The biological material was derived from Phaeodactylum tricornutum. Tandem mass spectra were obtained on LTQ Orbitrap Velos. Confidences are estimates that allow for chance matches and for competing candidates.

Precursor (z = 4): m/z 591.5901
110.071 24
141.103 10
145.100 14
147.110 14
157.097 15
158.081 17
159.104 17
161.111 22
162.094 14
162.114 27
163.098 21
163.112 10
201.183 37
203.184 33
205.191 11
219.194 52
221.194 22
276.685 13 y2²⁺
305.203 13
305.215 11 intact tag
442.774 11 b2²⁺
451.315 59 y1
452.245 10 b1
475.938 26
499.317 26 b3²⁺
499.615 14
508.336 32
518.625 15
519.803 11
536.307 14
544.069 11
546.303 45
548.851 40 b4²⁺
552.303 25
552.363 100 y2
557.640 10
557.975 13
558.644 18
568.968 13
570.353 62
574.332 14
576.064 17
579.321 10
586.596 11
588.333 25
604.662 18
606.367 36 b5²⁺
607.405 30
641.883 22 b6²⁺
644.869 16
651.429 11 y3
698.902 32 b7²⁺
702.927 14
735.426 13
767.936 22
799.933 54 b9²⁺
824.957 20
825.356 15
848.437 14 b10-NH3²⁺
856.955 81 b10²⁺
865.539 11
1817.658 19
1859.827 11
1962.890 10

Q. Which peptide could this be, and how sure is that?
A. (itraq8)-M(ox)K(itraq8)LVDANSDNVTK(itraq8)
Confidence: almost certain

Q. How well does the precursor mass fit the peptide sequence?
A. The m/z should be 591.5896 in theory, so the error is +0.8 ppm.

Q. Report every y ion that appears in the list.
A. y1, y2 and y3.